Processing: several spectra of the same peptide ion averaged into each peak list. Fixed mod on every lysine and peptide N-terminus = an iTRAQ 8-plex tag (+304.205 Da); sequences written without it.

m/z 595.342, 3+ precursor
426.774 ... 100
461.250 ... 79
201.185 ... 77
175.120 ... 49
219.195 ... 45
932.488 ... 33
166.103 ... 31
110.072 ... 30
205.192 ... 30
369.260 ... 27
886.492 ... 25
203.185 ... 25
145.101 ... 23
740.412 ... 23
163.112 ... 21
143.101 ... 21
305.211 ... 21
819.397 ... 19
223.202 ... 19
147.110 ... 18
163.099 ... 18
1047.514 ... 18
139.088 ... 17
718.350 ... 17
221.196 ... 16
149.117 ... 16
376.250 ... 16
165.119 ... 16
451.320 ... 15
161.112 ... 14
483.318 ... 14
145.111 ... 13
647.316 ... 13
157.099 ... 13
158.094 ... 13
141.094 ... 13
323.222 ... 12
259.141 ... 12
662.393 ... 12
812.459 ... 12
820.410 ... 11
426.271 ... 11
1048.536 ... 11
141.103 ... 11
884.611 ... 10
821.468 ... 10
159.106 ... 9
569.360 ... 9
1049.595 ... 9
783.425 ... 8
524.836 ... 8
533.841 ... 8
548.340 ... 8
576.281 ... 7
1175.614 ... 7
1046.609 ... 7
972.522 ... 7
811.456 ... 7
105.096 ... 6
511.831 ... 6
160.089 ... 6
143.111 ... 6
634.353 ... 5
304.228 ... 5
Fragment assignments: 158.094 = y1-17; 175.120 = y1; 259.141 = y2-17; 305.211 = intact tag; 369.260 = b1^2+; 426.774 = b2^2+; 461.250 = y4; 483.318 = b3^2+; 524.836 = b4-18^2+; 533.841 = b4^2+; 569.360 = b5^2+; 576.281 = y5; 647.316 = y6; 662.393 = b7^2+; 718.350 = y7; 819.397 = y8; 820.410 = y8 iso1; 932.488 = y9; 1047.514 = y10
Peptide call: KDLTAADGQTR
Conf.: 99%
Backbone bonds with an ion: 8 of 10
From protein: Chaperedoxin (cnoX, P77395)
Taxon: Escherichia coli
Order not shown by the fragments: G8-T10

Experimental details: Sample: Escherichia coli. Ion dissociation was performed by HCD.